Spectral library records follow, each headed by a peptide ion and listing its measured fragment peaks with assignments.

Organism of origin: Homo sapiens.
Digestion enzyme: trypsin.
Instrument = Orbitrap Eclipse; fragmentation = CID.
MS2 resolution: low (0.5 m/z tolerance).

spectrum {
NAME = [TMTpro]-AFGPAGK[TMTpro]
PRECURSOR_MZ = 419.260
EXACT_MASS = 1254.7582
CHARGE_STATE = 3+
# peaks
226.13   3 y1^2;
274.75   4;
330.08   7;
330.82   1;
338.81   100 y4^2;
347.72   2;
351.98   1;
355.09   5;
359.30   1;
368.73   1;
376.24   1;
389.23   1;
390.23   1;
391.26   3;
401.01   7;
403.06   6;
403.88   2;
407.24   2;
410.00   2;
410.91   1;
413.05   11;
451.29   11 y1;
452.27   2 y1 isotope;
547.58   2;
548.41   7;
549.63   2;
550.54   5;
551.34   2;
552.32   1;
565.44   1;
579.35   7 y3;
580.31   55 b3;
581.33   10 b3 isotope;
709.39   2
}
Match confidence: 95%

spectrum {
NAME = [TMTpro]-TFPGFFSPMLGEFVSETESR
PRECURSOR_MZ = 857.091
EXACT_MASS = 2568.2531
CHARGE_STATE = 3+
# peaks
391.19   7 y3;
492.26   23 y4;
535.64   9;
544.88   10;
546.43   7;
553.34   20 b2;
584.46   13;
593.49   9;
603.13   9;
621.37   21 y5;
659.02   28;
690.37   12;
707.50   7 b4;
708.36   48 y6;
709.33   19 y6 isotope;
710.46   7;
715.55   33 b10^2;
732.48   9;
741.52   32 y13^2;
742.41   6;
744.07   14 b11^2;
802.32   25;
806.68   7;
807.51   21 y7;
808.59   31 b12^2;
809.82   16;
817.12   7;
818.90   7;
826.50   10 a5;
829.44   6;
839.45   8;
845.27   9;
874.10   16;
882.08   34 b13^2;
883.14   10;
889.11   10;
904.66   19;
905.54   6;
930.76   16;
931.70   100 b14^2;
932.58   27;
954.65   20;
955.47   12;
959.63   7;
966.41   9;
975.15   25 b15^2;
976.03   9;
990.74   6;
1001.57   23 b6;
1002.46   13 b6 isotope;
1020.84   7;
1030.90   27;
1039.69   9 b16^2;
1059.88   8;
1083.49   7 y9;
1088.57   35 b7;
1089.75   25 b7 isotope;
1090.72   19;
1107.33   7;
1122.45   9;
1140.59   29 y10;
1141.57   11 y10 isotope;
1145.78   15 b18-H2O^2;
1198.36   13 b19^2
}
Match confidence: 99%

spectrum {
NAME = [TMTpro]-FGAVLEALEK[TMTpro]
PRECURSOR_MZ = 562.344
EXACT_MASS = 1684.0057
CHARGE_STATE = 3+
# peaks
282.93   5;
388.34   7;
438.38   5;
450.44   4;
451.35   84 y1;
452.31   17;
461.43   20 b6^2;
491.29   5 b2-H2O;
494.07   5;
494.85   5;
495.99   4;
496.95   98 b7^2;
497.92   11;
498.79   5;
503.05   4;
510.63   4;
511.95   7;
517.63   6;
518.52   5;
526.66   4;
527.32   9;
534.33   10;
544.28   11 b8-H2O^2 or y7-H2O^2;
545.10   9;
546.02   6;
548.23   7;
549.28   7;
550.52   13;
552.12   4;
553.45   100 y7^2 or b8^2;
554.42   11;
556.40   4;
580.39   51 y2 or b3;
581.38   13;
593.42   8;
599.36   30;
600.04   7;
601.12   4;
611.56   4;
618.00   62 b9^2;
619.03   11;
631.96   24;
642.20   4;
642.93   4;
654.34   4;
661.31   5;
668.76   7;
693.44   9 y3;
701.41   7;
732.69   8;
733.46   6;
736.57   5;
758.39   4;
764.43   5 y4;
766.79   9;
767.58   21;
768.49   6;
776.17   18;
777.13   13;
832.82   14;
833.63   8;
841.73   3;
921.53   4 b6;
992.56   6 b7
}
Match confidence: 95%